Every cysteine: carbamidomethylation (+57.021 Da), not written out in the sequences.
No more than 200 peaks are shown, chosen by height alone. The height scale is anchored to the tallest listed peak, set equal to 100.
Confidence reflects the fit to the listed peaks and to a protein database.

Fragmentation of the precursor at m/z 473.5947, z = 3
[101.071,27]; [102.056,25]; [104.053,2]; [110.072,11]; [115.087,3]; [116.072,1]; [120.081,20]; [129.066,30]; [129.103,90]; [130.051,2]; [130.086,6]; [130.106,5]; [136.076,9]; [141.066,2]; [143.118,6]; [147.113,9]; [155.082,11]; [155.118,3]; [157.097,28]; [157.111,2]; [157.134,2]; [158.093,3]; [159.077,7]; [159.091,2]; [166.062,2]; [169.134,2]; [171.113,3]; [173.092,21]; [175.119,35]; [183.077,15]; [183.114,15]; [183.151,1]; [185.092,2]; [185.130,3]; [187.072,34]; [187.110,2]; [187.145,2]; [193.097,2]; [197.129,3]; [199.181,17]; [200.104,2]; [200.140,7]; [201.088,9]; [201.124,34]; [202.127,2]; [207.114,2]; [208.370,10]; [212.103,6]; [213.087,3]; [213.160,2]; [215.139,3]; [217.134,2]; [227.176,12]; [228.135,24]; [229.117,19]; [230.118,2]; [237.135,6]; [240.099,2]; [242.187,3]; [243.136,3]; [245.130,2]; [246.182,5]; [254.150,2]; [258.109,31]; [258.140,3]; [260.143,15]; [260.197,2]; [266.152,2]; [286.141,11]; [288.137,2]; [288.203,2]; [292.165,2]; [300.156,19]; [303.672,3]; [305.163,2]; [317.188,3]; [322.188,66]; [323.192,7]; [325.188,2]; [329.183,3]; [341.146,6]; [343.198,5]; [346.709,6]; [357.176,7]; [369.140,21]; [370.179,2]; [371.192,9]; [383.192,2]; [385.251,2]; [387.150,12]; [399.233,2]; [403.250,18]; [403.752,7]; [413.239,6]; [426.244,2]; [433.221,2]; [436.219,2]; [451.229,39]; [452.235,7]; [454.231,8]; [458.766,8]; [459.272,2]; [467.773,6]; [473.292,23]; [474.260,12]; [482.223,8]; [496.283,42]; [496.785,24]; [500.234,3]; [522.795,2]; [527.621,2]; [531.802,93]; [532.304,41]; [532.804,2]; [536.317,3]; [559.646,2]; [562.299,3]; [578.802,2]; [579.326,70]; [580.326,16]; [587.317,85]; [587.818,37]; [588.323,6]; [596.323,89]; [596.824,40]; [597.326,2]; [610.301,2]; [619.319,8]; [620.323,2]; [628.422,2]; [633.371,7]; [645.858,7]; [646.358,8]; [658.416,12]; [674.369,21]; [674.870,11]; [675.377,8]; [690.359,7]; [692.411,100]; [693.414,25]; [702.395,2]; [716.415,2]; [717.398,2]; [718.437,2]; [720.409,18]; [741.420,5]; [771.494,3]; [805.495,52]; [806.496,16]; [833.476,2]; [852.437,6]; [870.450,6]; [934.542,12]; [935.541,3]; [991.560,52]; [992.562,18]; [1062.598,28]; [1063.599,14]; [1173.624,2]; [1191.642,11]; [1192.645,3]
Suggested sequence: AGVEAGEILKEFR - 99%
PTMs: none; Molecular formula: C63H103N17O20; Calculated mass: 1417.7565 Da; Precursor error: +4.0 ppm; Intensity explained: 82%; Bonds covered: 12 of 12
Ion assignments:
a2 101.071
imm(E) 102.056
imm(F) 120.081
b2 129.066
internal GV-CO 129.103
internal GV-CO 13C 130.106
internal GV 157.097
y1-NH3 158.093
internal GE-CO 159.077
internal EA-CO 173.092
y1 175.119
internal EA-H2O 183.077
internal GE 187.072
internal IL-CO 199.181
a3 200.140
internal EA 201.088
internal VE-CO 201.124
internal VE-CO 13C 202.127
internal EI-CO 215.139
internal IL 227.176
b3 228.135
internal VE 229.117
internal VE 13C 230.118
internal EAG-H2O 240.099
internal LK 242.187
internal EI 243.136
internal EAG 258.109
internal GVE 286.141
internal VEA 300.156
y2-NH3 305.163
y2 322.188
y2 13C 323.192
a4 329.183
y5++ 346.709
b4 357.176
internal AGEI 371.192
internal EAGE 387.150
y6++ 403.250
y6++ 13C 403.752
internal GEIL 413.239
y3-H2O 433.221
y3 451.229
y3 13C 452.235
y7-H2O++ 458.766
y7-H2O++ 13C 459.272
y7++ 467.773
y8++ 496.283
y8++ 13C 496.785
y9-H2O++ 522.795
y9++ 531.802
y9++ 13C 532.304
y9++ 13C2 532.804
y4-NH3 562.299
y4 579.326
y4 13C 580.326
y10-H2O++ 587.317
y10-H2O++ 13C 587.818
y10-H2O++ 13C2 588.323
y10++ 596.323
y10++ 13C 596.824
y10++ 13C2 597.326
y11++ 645.858
y11++ 13C 646.358
y12++ 674.369
y12++ 13C 674.870
y12++ 13C2 675.377
y5 692.411
y5 13C 693.414
y6 805.495
y6 13C 806.496
y7 934.542
y7 13C 935.541
y8 991.560
y8 13C 992.562
y9 1062.598
y9 13C 1063.599
y10-H2O 1173.624
y10 1191.642
y10 13C 1192.645

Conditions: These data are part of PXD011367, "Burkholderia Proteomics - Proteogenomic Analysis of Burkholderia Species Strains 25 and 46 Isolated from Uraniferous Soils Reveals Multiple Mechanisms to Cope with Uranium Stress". The biological material was derived from Burkholderia sp. H5.7(2011). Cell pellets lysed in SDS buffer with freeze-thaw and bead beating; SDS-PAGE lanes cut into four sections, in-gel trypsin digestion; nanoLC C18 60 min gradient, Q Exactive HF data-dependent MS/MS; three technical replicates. Sample conditions: strain: SRS-46; genome: SAMN08567954; material: cells; treatment: uranyl nitrate; dose: 1000 µM uranium; time: 1 day; medium: 4 M medium with 0.04% yeast extract. Digestion of the proteins employed trypsin.